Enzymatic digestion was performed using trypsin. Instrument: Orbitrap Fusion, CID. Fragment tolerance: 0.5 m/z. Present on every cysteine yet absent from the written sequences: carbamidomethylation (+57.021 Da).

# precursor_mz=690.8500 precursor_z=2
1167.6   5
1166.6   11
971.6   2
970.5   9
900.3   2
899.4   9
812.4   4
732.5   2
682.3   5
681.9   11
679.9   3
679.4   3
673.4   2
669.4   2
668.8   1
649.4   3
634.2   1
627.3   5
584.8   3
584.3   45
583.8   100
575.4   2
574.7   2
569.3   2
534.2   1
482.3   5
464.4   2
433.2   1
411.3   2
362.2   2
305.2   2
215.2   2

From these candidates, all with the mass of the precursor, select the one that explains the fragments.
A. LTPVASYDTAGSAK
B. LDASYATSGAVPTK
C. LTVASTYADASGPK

A, that is, LTPVASYDTAGSAK.

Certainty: near certain
Interpreted peaks: 583.8 -> y12 2+, 1166.6 -> y12, 681.9 -> precursor-H2O 2+, 899.4 -> y9, 970.5 -> y10, 1167.6 -> y12 13C, 482.3 -> b5, 812.4 -> y8, 649.4 -> y7, 411.3 -> b4, 971.6 -> y10 13C, 569.3 -> b6, 215.2 -> b2, 900.3 -> y9 13C, 362.2 -> y4, 732.5 -> b7, 305.2 -> y3, 464.4 -> b5-H2O, 534.2 -> y6, 433.2 -> y5